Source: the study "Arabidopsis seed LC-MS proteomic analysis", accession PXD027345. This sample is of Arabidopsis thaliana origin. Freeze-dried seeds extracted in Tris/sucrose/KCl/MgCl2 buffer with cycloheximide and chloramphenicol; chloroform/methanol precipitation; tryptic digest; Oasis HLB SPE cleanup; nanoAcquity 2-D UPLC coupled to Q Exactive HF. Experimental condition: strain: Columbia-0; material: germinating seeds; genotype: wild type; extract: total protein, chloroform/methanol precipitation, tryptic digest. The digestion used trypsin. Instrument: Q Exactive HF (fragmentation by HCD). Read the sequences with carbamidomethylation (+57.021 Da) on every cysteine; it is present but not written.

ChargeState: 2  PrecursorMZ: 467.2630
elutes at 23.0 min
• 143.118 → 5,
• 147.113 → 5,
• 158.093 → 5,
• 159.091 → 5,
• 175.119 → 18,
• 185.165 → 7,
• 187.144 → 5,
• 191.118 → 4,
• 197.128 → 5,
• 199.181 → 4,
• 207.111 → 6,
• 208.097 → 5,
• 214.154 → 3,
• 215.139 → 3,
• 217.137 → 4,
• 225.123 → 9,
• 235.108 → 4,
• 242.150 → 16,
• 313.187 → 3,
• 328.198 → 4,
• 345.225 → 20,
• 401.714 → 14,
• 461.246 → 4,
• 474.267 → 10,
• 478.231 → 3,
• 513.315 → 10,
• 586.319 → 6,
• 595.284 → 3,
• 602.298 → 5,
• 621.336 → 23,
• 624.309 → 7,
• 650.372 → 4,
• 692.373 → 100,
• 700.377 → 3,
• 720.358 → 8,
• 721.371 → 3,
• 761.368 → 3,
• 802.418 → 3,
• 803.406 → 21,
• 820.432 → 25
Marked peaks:
175.119  y1 +R
345.225  y3 +GI
474.267  y4 +E
621.336  y5 +F
692.373  y6 +A
820.432  y7 +Q
242.150  b2 +IQ
313.187  b3 +A
158.093  y1-NH3
328.198  y3-NH3
802.418  y7-H2O
803.406  y7-NH3
401.714  y7-H2O++
225.123  b2-NH3
214.154  a2
Best candidate: IQAFEGIR (prob. 99%)
Modified residues: none | Formula: C42H68N12O12 | Cleavages seen: 6 of 7 | Source protein: Ultraviolet-B receptor UVR8 (UVR8, Q9FN03) | Protein positions: 166-173 | Protein's organism: Arabidopsis thaliana